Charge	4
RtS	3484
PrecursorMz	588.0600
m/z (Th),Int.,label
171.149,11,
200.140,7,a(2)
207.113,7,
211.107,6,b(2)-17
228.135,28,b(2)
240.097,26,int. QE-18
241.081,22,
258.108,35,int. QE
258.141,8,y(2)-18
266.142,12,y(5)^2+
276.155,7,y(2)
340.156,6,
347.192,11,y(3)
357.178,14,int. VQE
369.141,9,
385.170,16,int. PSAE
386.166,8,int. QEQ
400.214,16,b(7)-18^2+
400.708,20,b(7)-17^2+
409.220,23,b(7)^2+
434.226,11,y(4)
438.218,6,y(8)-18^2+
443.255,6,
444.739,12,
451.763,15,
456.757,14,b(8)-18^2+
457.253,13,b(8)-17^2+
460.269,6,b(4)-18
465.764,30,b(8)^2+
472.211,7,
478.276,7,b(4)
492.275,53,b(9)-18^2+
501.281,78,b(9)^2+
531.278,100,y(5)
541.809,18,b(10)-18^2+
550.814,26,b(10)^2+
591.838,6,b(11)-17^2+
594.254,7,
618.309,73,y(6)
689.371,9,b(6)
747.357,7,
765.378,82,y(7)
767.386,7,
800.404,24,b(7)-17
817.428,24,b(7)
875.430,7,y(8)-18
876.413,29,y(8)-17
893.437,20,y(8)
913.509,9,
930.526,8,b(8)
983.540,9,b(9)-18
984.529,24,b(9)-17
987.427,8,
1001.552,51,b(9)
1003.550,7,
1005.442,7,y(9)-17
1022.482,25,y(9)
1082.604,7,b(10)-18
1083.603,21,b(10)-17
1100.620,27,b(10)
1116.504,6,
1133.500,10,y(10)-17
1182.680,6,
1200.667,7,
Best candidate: QVIHPNQIAVVQEQFSPSAEK (prob. 0.99)
Formula: C104H165N29O33 | Monoisotopic mass: 2348.2125 Da | Share of listed intensity explained: 87% | Bonds covered: 15 of 20 | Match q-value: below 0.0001

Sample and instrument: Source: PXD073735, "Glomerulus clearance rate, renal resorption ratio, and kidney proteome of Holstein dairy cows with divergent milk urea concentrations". This sample is of Bos taurus origin. Experimental condition: strain: German Holstein; material: kidney cortex and medulla; medium: total mixed ration, 15% crude protein. Enzyme: trypsin. The instrument used was Q Exactive HF.